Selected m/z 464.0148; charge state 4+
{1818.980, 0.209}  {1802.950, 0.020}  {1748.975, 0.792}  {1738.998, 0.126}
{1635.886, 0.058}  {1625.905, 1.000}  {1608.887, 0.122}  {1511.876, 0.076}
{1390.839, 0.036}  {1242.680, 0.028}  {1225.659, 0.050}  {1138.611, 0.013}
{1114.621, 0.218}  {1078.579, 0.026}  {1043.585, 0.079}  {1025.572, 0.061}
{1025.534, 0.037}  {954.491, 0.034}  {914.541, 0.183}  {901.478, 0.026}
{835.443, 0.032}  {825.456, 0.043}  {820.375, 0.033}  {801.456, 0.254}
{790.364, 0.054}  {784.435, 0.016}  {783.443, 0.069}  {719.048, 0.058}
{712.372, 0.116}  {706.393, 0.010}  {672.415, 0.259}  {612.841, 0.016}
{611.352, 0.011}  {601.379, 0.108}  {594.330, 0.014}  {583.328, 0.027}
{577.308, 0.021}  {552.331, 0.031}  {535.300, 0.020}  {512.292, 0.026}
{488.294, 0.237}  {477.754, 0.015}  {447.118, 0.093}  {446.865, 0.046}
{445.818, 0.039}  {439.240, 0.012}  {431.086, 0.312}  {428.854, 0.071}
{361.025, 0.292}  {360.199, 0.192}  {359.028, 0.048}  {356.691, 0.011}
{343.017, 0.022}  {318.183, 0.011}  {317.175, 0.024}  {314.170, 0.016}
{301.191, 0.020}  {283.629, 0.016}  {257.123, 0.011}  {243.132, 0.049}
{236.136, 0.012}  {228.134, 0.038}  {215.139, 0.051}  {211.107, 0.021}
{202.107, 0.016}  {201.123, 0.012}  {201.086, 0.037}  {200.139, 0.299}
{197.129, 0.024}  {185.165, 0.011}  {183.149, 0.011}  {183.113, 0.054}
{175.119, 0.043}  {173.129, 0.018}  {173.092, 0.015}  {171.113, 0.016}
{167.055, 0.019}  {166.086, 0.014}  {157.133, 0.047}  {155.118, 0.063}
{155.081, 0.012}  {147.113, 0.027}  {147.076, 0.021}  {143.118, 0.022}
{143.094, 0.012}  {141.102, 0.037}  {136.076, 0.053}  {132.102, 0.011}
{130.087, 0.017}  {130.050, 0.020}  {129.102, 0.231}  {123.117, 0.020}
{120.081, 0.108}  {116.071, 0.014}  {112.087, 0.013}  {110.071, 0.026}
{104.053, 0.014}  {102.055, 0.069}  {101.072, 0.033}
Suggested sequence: NINRLQAEIEALKGQR [99%]
Formula: C78H137N27O25
Calculated mass: 1852.0279 Da
Share of listed intensity explained: 51%
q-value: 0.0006
Measured neutral mass: 1852.030 Da
Order not fixed by the main ion series: R4-L5, G14-Q15
Fragment ions: [(1625.905, "y14"), (200.139, "a2"), (672.415, "y6"), (801.456, "y7"), (488.294, "y4"), (1114.621, "y10"), (360.199, "y3"), (914.541, "y8"), (1738.998, "y15"), (1608.887, "y14-NH3"), (601.379, "y5"), (1043.585, "y9"), (1511.876, "y13"), (102.055, "E immonium"), (783.443, "y7-H2O"), (1025.572, "y9-H2O"), (215.139, "internal EI-CO"), (1225.659, "y11-NH3"), (243.132, "internal EI"), (175.119, "y1"), (228.134, "b2"), (201.086, "internal AE"), (101.072, "Q immonium"), (1242.680, "y11"), (512.292, "internal NRLQ"), (211.107, "b2-NH3"), (301.191, "y5^2"), (784.435, "y7-NH3"), (612.841, "y11-H2O^2"), (314.170, "internal AEI"), (173.092, "internal AE-CO"), (594.330, "b5-NH3"), (112.087, "R-NH3 immonium"), (236.136, "y4-NH3^2")]

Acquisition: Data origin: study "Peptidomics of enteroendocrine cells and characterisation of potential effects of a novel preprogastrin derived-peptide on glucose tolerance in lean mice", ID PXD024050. The sample originates from Mus musculus. The protein sample was treated with trypsin for digestion. The mass spectrometer used for acquisition was Q Exactive.